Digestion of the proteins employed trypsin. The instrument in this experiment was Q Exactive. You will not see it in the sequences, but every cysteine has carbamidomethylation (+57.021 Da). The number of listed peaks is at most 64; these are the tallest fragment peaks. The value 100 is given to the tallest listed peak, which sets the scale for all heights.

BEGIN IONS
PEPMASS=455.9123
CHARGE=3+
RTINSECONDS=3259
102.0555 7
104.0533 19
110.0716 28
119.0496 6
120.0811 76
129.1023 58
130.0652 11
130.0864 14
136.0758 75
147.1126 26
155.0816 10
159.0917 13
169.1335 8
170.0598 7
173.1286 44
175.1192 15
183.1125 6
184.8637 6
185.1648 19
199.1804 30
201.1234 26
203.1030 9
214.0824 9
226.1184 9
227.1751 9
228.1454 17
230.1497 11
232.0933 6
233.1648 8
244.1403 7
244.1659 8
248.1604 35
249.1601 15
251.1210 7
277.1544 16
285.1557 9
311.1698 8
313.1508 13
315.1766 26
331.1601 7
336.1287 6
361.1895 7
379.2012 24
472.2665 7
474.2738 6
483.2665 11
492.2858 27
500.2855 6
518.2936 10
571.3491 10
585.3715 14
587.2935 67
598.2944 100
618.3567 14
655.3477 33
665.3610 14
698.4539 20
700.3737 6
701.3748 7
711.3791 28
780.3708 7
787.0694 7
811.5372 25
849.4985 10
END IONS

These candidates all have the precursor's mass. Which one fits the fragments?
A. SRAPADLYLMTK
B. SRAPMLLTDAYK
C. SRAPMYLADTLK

Option: A; peptide: SRAPADLYLMTK.

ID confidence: high, 99%
Annotation: imm(M) 104.0533; y1-H2O 129.1023; y1-NH3 130.0864; imm(Y) 136.0758; y1 147.1126; y2-H2O 230.1497; b2 244.1403; y2 248.1604; b3 315.1766; y3-H2O 361.1895; y3 379.2012; y4-H2O 474.2738; b5 483.2665; y4 492.2858; b6 598.2944; y5 655.3477; b7 711.3791